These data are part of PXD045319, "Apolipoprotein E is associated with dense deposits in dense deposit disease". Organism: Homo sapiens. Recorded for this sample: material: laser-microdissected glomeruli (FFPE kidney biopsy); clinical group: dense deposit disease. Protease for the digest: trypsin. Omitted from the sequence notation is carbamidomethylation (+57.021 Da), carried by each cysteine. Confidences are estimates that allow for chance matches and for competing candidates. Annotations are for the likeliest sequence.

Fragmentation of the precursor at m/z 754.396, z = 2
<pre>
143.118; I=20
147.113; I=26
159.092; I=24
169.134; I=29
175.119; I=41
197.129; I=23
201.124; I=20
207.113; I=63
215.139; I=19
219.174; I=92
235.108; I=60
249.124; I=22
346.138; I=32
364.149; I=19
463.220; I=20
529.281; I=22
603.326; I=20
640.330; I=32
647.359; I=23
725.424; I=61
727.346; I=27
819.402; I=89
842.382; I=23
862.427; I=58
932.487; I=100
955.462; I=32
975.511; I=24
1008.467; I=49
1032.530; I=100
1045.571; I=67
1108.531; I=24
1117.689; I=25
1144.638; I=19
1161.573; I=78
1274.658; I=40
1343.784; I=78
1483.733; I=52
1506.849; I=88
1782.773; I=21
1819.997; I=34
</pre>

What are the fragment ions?
175.119: y1, 207.113: a2, 235.108: b2, 346.138: b3-H2O, 364.149: b3, 463.220: b4, 647.359: y5, 819.402: y7, 932.487: y8, 1045.571: y9, 1144.638: y10

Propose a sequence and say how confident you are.
FSEVILGDVMEIR (99%)

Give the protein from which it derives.
Potassium-transporting ATPase alpha chain 2 (ATP12A, P54707), residues 474 to 486.

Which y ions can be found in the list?
y1, y5, y7, y8, y9 and y10.